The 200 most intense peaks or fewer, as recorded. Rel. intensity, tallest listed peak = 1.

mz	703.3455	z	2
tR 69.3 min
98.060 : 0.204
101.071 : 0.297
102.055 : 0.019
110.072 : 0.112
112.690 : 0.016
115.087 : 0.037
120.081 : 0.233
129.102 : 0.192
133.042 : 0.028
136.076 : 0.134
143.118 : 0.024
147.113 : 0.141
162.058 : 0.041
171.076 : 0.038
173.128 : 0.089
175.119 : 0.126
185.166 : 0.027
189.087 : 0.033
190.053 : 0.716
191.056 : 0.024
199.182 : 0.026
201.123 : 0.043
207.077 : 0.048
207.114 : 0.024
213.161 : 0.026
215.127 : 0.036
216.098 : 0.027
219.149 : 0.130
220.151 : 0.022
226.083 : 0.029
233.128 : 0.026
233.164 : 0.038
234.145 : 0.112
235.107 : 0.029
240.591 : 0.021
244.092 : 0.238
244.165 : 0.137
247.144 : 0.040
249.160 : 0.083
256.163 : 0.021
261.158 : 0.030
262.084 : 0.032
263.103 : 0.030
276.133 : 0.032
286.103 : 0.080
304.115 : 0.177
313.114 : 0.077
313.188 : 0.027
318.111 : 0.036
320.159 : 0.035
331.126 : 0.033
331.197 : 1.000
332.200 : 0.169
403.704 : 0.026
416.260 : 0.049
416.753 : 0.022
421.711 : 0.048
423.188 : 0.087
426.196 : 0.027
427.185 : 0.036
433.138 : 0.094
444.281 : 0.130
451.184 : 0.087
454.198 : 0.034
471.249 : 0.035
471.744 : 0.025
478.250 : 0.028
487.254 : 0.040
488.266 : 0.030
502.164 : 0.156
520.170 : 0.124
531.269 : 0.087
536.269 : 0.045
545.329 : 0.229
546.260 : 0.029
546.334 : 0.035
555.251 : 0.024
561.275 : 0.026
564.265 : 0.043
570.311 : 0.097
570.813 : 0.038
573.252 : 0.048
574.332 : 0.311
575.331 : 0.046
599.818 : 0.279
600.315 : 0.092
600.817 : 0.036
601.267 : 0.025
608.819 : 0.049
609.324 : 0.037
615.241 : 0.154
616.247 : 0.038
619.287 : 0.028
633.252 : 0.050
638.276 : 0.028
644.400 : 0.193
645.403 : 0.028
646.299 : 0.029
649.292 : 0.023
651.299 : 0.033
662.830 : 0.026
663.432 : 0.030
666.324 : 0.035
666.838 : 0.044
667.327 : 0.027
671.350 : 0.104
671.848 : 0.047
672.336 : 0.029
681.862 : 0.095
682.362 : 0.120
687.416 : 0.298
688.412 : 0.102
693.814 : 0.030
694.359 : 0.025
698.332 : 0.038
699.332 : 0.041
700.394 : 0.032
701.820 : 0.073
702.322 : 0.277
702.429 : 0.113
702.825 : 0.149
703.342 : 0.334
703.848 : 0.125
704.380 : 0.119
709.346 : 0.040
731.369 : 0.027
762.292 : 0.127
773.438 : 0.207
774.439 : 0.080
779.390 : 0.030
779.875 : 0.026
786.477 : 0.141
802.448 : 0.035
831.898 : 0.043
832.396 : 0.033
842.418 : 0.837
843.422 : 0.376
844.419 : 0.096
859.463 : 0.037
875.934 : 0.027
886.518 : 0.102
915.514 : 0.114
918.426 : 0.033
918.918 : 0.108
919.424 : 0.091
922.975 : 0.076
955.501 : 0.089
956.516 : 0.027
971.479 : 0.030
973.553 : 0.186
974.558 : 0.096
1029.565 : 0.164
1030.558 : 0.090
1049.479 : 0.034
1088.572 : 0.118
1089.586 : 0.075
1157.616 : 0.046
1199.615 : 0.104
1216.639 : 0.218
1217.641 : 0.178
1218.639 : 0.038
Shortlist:
  [Acetyl]-M[Oxidation]QDSLEVTLPSK, probability 0.99
Elemental formula: C59H100N14O23S
Calculated monoisotopic mass: 1404.6806 Da
Explained intensity: 47%
Bonds covered: 11 of 11
Species: Homo sapiens
Precursor neutral mass: 1404.676 Da
Identified fragments: y3 (331.197), b1 (190.053), precursor++ (703.342), Q immonium (101.071), y11-H2O++ (599.818), int. QD (244.092), y5 (545.329), y11 (1216.639), y7 (773.438), y6 (644.400), y1-H2O (129.102), y9 (973.553), y11 13C (1217.641), y3 13C (332.200), b4-H2O (502.164), b5-H2O (615.241), y1 (147.113), y4 (444.281), b6 (762.292), precursor++ 13C (703.848), b4 (520.170), y10 (1088.572), y2 (234.145), precursor-CH4SO++ (671.350), y11-NH3 (1199.615), y8 (886.518), y9 13C (974.558), b3 (433.138), y11-H2O++ 13C (600.315), int. SL-CO (173.128), y7 13C (774.439), int. QDS-H2O (313.114), b5 (633.252), y11++ (608.819), precursor-CH4SO++ 13C (671.848), int. SL (201.123), a1 (162.058), b5-H2O 13C (616.247), y11 13C2 (1218.639), y11++ 13C (609.324), y11-H2O++ 13C2 (600.817), b2 (318.111), y5 13C (546.334), int. QDS (331.126), y6 13C (645.403), y3-H2O (313.188), int. QD-CO (216.098), b1 13C (191.056), E immonium (102.055)

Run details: Sample from Homo sapiens. Experimental condition: strain: U2OS; treatment: hydroxyurea; time: 24 h; extract: His10-SUMO-2 conjugate purification (denaturing). The digesting enzyme was trypsin. The peptide ions were fragmented by HCD.